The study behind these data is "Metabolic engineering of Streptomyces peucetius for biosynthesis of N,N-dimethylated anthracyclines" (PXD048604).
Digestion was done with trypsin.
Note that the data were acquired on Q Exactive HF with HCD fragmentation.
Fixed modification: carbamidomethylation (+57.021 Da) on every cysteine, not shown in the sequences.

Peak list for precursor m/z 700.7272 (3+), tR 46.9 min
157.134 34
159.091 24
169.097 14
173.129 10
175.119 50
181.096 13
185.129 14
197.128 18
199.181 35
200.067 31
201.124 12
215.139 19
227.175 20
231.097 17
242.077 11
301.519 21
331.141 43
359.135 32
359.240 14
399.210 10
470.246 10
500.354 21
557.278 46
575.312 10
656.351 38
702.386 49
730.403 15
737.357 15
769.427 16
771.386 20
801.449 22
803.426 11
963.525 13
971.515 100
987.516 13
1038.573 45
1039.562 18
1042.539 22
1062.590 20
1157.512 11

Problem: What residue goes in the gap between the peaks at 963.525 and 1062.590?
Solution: A difference of 99.065 is observed; it matches valine (V), residue mass 99.068.

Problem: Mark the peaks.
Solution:
  175.119 y1
  199.181 a2
  227.175 b2
  399.210 y3
  470.246 y4
  557.278 y5
  656.351 y6
  769.427 y7
  963.525 b9
  1038.573 y10
  1062.590 b10

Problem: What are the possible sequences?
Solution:
- LLTELAAHNVPTALVSASHR: 0.99

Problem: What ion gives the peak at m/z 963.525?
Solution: The m/z 963.525 peak is b9, meaning the first 9 residues (LLTELAAHN), charge 1+.